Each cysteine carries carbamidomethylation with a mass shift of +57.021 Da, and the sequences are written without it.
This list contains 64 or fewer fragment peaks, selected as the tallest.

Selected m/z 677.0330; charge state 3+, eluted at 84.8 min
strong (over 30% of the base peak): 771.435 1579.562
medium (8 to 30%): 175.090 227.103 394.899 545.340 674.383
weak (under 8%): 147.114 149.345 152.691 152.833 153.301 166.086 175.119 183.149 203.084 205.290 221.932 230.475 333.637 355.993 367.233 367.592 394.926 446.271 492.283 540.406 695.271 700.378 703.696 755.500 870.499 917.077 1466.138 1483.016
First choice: AMGLDIVNMTLVPEVSLAR (prob. 90%)
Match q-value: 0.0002
Protein match: S-methyl-5'-thioadenosine phosphorylase (I0B503)
Residues: 198-216
Species: Schistosoma mansoni
Interpreted peaks: {"y1": 175.119, "y4": 446.271, "y5": 545.340, "y6": 674.383, "y7": 771.435, "y8": 870.499, "b2": 203.084, "a2": 175.090, "internal PE": 227.103}

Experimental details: The sample comes from Schistosoma mansoni. The sample: material: esophageal fragment; time: adult, 45 days after mouse infection. The digest was prepared with trypsin.